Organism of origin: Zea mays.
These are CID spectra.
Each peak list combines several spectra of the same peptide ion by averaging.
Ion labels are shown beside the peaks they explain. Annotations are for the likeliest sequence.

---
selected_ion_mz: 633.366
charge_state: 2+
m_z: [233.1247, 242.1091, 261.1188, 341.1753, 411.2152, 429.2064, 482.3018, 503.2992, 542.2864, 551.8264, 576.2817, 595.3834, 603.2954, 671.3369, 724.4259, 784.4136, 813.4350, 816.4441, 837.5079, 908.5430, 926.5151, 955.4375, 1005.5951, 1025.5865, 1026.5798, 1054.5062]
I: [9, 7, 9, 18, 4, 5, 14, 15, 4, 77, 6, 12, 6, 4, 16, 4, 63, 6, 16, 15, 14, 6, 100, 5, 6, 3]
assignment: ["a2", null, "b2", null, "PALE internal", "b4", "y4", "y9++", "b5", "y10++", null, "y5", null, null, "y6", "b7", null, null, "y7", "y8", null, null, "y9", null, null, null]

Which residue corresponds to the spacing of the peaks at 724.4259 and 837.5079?
Difference 113.0820, in line with leucine or isoleucine (L/I) (residue mass 113.0841).

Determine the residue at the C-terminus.
Arginine, i.e. R.

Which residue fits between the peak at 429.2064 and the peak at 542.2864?
It works out to 113.0800, which fits leucine or isoleucine (L/I) (residue mass 113.0841).

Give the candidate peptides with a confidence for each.
YPPALELPIPR
Assignment confidence: secure, 99%

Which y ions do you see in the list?
y4, y5, y6, y7, y8, y9 and y10.